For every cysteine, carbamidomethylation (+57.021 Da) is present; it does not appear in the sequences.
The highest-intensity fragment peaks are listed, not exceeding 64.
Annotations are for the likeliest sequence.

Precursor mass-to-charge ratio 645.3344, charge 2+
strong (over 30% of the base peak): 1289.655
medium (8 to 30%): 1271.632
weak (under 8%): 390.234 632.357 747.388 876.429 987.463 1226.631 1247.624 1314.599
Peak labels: 390.234 [y4] | 632.357 [y6] | 747.388 [y7] | 876.429 [y8] | 987.463 [b9] | 1289.655 [parent]
First choice: KDAVEDLESVGK
Confidence: 90%
Calculated monoisotopic mass: 1288.6511 Da | Share of listed intensity explained: 89% | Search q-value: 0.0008 | Neutral mass: 1288.654 Da

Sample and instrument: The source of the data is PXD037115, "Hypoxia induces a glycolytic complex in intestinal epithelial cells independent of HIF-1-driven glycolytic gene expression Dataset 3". Origin (species): Homo sapiens. Experimental condition: strain: Caco-2; material: cells. The protein sample was treated with trypsin for digestion. Measured on Q Exactive. Processing: isotope clusters collapsed and converted to charge 1; other peaks left as measured.